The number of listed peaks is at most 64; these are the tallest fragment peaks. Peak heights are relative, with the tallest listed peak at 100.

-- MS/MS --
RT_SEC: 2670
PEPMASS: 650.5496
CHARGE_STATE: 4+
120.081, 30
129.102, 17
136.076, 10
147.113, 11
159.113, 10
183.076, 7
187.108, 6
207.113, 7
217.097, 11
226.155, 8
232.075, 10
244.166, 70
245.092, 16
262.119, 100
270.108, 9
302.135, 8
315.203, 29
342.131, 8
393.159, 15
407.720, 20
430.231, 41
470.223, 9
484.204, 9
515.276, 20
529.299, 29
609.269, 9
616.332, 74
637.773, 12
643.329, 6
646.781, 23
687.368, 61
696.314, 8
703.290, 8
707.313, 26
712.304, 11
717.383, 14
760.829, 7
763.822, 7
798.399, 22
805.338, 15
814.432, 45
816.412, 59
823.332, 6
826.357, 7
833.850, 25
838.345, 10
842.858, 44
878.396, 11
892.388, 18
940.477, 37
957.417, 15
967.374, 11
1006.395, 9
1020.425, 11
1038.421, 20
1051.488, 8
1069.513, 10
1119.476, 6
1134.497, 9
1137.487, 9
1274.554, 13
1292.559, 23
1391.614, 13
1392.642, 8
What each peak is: 147.113 y1; 244.166 y2; 315.203 y3; 430.231 y4; 529.299 y5; 616.332 y6; 687.368 y7; 816.412 y8; 262.119 b2; 393.159 b3; 763.822 b14²⁺; 842.858 b16²⁺; 892.388 b17²⁺; 129.102 y1-H2O; 226.155 y2-H2O; 798.399 y8-H2O; 245.092 b2-NH3; 805.338 b15-H2O²⁺; 833.850 b16-H2O²⁺; 159.113 internal SV-CO; 187.108 internal SV; 302.135 internal SVD; 342.131 internal PED; 470.223 internal PEDK; 120.081 imm F
Matches:
1. FNMPEDKPNHSDGGTGVEASVDAPK (0.99)
PTMs: none
Elemental formula: C109H167N31O41S
Calculated mass: 2598.1656 Da
Precursor mass error: +1.4 ppm
Matched intensity: 59%
Bond coverage: 12 of 24
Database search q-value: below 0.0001
Organism: Toxoplasma gondii
Order not shown by the fragments: F1-N2, P4-G14, T15-G16

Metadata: Sample origin: Toxoplasma gondii ME49. The study asks how formin 1 (FRM1) in Toxoplasma gondii is positioned at the parasite apex and regulated during the switch from intracellular replication to motility. Proteins bound to beads, likely co-purifying with FRM1, were identified by mass spectrometry; this revealed a complex with a protein methyltransferase. For digestion, trypsin was used. Acquisition instrument: Orbitrap Eclipse.